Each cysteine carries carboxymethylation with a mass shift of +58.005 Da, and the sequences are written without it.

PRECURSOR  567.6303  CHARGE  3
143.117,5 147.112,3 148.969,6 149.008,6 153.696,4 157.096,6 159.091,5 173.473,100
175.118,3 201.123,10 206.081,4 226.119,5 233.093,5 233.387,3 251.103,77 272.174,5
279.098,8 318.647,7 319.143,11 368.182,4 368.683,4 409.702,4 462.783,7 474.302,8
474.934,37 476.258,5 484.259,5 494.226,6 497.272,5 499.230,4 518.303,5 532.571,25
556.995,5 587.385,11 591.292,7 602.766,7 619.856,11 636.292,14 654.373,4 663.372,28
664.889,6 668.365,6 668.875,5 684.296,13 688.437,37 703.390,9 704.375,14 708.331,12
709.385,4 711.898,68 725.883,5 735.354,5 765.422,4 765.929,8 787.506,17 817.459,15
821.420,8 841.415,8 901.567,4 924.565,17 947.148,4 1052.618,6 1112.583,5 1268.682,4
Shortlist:
1. DYPSWQHVTLSVLR - 0.99
Modified residues: none
Molecular formula: C78H117N21O22
Theoretical neutral mass: 1699.8682 Da
Bonds covered: 10 of 13
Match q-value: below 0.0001
Peaks accounted for: W immonium (159.091); y1 (175.118); int VT (201.123); a2 (251.103); b2 (279.098); y8^2 (462.783); y4 (474.302); y12^3 (474.934); int PSWQ (499.230); y9-NH3^2 (518.303); y5 (587.385); y10^2 (619.856); int PSWQH (636.292); y11-H2O^2 (654.373); y11^2 (663.372); y6 (688.437); y12-NH3^2 (703.390); y12^2 (711.898); int PSWQHV (735.354); y7 (787.506); y8 (924.565); y9 (1052.618)

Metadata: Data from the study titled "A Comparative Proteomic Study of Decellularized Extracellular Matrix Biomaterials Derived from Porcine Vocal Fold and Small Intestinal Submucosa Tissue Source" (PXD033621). The specimen is from Sus scrofa. Sample details: material: vocal fold; treatment: decellularized. Proteins were cut into peptides with trypsin. Instrument for these spectra: Orbitrap Fusion.